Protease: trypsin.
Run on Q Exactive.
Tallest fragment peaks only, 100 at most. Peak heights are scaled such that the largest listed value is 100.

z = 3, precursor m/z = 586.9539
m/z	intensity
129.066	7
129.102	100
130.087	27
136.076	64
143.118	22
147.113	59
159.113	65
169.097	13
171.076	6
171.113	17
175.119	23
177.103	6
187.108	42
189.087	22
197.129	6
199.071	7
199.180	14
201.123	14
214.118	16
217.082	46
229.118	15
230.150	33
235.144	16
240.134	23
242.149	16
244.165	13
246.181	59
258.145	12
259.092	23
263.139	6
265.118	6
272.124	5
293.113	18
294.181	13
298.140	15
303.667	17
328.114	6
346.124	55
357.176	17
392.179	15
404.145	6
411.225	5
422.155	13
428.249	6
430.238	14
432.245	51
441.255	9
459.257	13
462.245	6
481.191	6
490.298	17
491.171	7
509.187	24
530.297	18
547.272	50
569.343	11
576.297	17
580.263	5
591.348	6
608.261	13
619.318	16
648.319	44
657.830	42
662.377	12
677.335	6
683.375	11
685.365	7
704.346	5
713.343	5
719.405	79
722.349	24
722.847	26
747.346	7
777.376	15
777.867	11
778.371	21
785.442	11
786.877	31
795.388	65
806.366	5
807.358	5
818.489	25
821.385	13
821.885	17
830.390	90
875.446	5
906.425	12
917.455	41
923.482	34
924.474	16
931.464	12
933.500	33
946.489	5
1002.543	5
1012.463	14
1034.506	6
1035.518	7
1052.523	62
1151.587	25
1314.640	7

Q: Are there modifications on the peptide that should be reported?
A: Yes, specifically deamidation on N11.

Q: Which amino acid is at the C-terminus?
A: K = lysine.

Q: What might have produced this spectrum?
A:
#1 VSEEYVEKFTN(deam)GEVK [99%]

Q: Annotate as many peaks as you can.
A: 129.102 (y1-H2O); 130.087 (y1-NH3); 136.076 (immonium Y); 147.113 (y1); 159.113 (a2); 169.097 (b2-H2O); 187.108 (b2); 189.087 (int(SE-CO)); 199.071 (int(SE-H2O)); 201.123 (int(VE-CO)); 217.082 (int(SE)); 229.118 (int(VE)); 230.150 (int(EK-CO)); 235.144 (int(YV-CO)); 240.134 (int(EK-H2O)); 246.181 (y2); 258.145 (int(EK)); 259.092 (int(EE)); 263.139 (int(YV)); 265.118 (int(EY-CO)); 293.113 (int(EY)); 298.140 (b3-H2O); 328.114 (int(SEE-H2O)); 346.124 (int(SEE)); 392.179 (int(EYV)); 404.145 (int(EEY-H2O)); 422.155 (int(EEY)); 432.245 (y4); 462.245 (y8++); 509.187 (int(SEEY)); 547.272 (y5); 576.297 (y10++); 580.263 (a5); 608.261 (b5); 648.319 (y6); 657.830 (y11++); 713.343 (y12-H2O++); 722.349 (y12++); 722.847 (y12++ 13C); 777.376 (y7-H2O); 777.867 (y13-H2O++); 786.877 (y13++); 795.388 (y7); 821.385 (y14-H2O++); 821.885 (y14-NH3++); 830.390 (y14++); 923.482 (y8); 1034.506 (y9-H2O); 1035.518 (y9-H2O 13C); 1052.523 (y9); 1151.587 (y10)

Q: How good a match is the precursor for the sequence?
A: The calculated m/z is 586.9526, so the error is +2.2 ppm.